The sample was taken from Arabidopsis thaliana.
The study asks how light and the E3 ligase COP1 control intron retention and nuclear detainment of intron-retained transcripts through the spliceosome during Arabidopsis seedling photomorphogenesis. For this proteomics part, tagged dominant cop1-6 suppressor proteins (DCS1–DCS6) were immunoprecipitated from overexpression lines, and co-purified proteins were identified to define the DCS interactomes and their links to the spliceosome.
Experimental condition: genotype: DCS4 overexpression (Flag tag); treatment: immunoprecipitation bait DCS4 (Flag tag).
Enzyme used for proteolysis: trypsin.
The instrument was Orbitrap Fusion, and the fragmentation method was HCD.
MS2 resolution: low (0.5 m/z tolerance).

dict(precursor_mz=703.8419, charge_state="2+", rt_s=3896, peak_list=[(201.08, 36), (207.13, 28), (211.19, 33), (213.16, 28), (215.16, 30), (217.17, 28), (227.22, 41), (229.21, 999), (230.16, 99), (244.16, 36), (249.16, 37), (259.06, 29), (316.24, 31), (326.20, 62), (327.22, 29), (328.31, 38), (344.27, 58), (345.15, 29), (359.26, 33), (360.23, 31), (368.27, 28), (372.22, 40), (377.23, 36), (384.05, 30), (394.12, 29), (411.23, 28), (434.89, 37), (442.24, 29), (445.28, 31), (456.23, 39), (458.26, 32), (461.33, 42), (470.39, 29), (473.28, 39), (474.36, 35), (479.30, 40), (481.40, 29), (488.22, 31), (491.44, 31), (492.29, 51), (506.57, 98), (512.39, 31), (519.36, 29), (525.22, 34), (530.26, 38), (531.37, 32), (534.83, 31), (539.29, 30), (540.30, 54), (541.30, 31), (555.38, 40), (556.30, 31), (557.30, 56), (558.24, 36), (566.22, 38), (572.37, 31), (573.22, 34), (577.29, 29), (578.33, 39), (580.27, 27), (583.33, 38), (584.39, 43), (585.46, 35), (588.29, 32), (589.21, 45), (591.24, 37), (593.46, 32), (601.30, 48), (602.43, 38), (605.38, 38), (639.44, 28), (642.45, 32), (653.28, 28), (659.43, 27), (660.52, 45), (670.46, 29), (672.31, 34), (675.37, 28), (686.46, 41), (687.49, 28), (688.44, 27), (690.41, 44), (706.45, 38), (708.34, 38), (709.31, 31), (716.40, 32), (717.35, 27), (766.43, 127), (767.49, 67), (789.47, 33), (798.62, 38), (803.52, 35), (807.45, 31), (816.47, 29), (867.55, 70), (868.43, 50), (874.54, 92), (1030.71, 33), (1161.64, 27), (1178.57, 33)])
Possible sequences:
1) GSNITGADFTDVPL | 0.99
Formula: C61H95N15O23; Calculated mass: 1405.6725 Da; Precursor error: -2.3 ppm; Backbone bonds with an ion: 8 of 13; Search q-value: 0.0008; Order not shown by the fragments: G1-N3, F9-D11, P13-L14
Peak assignments: 229.21 [y2], 259.06 [b3], 328.31 [y3], 344.27 [a4], 372.22 [b4], 445.28 [a5], 456.23 [b5-NH3], 473.28 [b5], 530.26 [b6], 583.33 [b7-H2O], 584.39 [b7-NH3], 601.30 [b7], 716.40 [b8], 1178.57 [b12]